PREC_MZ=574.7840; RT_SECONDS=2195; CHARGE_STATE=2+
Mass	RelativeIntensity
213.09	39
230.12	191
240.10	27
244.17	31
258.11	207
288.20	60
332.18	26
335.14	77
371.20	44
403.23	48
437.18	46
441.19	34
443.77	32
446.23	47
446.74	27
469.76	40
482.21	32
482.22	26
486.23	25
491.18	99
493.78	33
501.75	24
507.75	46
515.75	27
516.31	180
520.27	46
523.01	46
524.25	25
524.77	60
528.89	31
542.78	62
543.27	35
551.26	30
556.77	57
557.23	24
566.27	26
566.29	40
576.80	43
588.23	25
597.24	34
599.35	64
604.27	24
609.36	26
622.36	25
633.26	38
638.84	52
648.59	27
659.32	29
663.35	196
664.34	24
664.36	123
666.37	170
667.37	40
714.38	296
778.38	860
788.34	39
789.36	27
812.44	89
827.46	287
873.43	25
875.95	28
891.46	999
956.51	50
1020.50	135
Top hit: (cam)-AEIDM(ox)LDIR
Confidence in the match: 80%
Explained peaks: y7 891.46; y6 778.38; y6-CH4SO 714.38; y7-CH4SO 827.46; b2 258.11; y5 663.35; a2 230.12; y4 516.31; y8 1020.50; internal-DM(ox)LD 491.18; y5-CH4SO 599.35; prec-CH4SO^2 542.78; y2 288.20; y3 403.23; y7^2 446.23; b3 371.20; b5 633.26; b2-H2O 240.10; prec-NH3^2 566.27; y5^2 332.18; b4 486.23; y8-H2O^2 501.75

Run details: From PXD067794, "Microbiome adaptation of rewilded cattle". Organism of origin: Bos taurus. Sample conditions: material: feces; setting: rewilded free-ranging herd, forest and coastal foraging; extract: microbial cell protein, in-gel tryptic digest. Cleaved with trypsin. MS/MS acquired on timsTOF Pro.